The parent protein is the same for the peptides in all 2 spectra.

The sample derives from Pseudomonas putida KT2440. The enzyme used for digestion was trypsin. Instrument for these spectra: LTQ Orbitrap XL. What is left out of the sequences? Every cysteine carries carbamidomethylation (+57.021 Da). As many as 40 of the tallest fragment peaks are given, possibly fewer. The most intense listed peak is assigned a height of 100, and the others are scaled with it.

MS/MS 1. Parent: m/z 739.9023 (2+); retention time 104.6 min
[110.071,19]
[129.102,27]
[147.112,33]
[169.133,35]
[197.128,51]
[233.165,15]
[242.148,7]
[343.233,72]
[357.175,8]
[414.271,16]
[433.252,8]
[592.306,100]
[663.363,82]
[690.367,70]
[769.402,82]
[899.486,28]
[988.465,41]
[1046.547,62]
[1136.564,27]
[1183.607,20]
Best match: VPVHFINEEAPVK - 0.99
Peak labels: Imm-H at 110.071, y1-H2O at 129.102, y1 at 147.112, a2 at 169.133, b2 at 197.128, y3 at 343.233, internal INE at 357.175, y4 at 414.271, b4 at 433.252, y10++ at 592.306, y12++ at 690.367, y8 at 899.486, y9 at 1046.547, b10 at 1136.564, y10 at 1183.607

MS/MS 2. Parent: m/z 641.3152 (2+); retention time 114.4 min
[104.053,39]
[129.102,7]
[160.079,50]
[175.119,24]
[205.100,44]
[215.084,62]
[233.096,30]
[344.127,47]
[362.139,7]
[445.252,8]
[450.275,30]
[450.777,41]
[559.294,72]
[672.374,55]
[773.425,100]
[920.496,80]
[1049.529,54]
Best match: MTEFTLNAQAR - 0.99
Peak labels: Imm-M at 104.053, y1 at 175.119, a2 at 205.100, b2-H2O at 215.084, b2 at 233.096, b3-H2O at 344.127, b3 at 362.139, y4 at 445.252, y5 at 559.294, y6 at 672.374, y7 at 773.425, y8 at 920.496, y9 at 1049.529

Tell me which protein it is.
Large ribosomal subunit protein bL25 (rplY, Q88PX7).

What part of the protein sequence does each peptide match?
MTEFTLNAQAR (1-11), VPVHFINEEAPVK (106-118).

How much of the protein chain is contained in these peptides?
That is 24 of 197 residues, so 12%.